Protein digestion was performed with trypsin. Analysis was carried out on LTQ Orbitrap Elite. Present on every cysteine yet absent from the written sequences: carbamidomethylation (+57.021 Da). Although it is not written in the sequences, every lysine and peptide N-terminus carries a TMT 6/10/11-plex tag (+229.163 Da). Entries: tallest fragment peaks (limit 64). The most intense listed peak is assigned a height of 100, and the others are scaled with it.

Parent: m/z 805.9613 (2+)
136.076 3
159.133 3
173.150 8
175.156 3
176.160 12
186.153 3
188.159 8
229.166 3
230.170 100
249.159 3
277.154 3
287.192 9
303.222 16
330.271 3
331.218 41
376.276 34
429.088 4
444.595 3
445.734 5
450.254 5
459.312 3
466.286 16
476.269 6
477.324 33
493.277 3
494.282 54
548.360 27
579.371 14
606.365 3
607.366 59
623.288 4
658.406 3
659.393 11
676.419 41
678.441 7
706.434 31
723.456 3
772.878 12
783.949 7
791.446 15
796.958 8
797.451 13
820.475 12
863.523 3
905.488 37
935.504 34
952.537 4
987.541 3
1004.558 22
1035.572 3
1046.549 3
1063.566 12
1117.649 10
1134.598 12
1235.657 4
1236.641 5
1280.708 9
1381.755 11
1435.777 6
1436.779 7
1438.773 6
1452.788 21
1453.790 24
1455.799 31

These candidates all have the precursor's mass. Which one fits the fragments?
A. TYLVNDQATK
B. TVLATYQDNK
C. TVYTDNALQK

A: TYLVNDQATK.

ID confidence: firm, 99%
Ions assigned:
| m/z | ion |
|---|---|
| 376.276 | y_1 |
| 477.324 | y_2 |
| 548.360 | y_3 |
| 676.419 | y_4 |
| 791.446 | y_5 |
| 905.488 | y_6 |
| 1004.558 | y_7 |
| 1117.649 | y_8 |
| 1280.708 | y_9 |
| 331.218 | b_1 |
| 494.282 | b_2 |
| 607.366 | b_3 |
| 706.434 | b_4 |
| 820.475 | b_5 |
| 935.504 | b_6 |
| 1063.566 | b_7 |
| 1134.598 | b_8 |
| 1235.657 | b_9 |
| 459.312 | y_2-H2O |
| 658.406 | y_4-H2O |
| 659.393 | y_4-NH3 |
| 476.269 | b_2-H2O |
| 303.222 | a_1 |
| 466.286 | a_2 |
| 579.371 | a_3 |
| 678.441 | a_4 |
| 1035.572 | a_7 |
| 796.958 | precursor-H2O++ |
| 797.451 | precursor-NH3++ |
| 249.159 | internal-YL-CO |
| 277.154 | internal-YL |
| 136.076 | Y immonium |
| 230.170 | whole tag |